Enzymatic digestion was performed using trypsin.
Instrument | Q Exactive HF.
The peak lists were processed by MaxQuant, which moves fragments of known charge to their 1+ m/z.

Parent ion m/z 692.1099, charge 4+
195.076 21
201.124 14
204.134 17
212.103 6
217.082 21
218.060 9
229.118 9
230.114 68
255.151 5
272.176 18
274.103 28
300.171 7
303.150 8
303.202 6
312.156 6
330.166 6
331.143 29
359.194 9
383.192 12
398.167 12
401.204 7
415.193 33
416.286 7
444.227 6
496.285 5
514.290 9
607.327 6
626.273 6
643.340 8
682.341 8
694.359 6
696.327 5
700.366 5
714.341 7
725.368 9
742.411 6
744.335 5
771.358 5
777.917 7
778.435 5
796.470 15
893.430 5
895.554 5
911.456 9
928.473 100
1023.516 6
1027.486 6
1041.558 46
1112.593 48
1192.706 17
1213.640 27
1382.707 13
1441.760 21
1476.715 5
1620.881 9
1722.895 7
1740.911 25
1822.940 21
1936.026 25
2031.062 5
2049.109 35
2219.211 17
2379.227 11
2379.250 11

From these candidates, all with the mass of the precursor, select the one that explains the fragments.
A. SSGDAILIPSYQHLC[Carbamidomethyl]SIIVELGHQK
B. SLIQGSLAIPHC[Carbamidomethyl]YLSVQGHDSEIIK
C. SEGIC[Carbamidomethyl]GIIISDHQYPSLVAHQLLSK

The answer is C, SEGIC[Carbamidomethyl]GIIISDHQYPSLVAHQLLSK. b and y ions matched: 0 for A, 2 for B and 11 for C.

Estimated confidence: very high, 99%
Fragment matches: 796.470 y7 | 1192.706 y11 | 742.411 y13++ | 1620.881 y14 | 1822.940 y16 | 1936.026 y17 | 2049.109 y18 | 2219.211 y20 | 2379.250 y21 | 217.082 b2 | 274.103 b3 | 331.143 internal-GIC[Carbamidomethyl] | 444.227 internal-IC[Carbamidomethyl]GI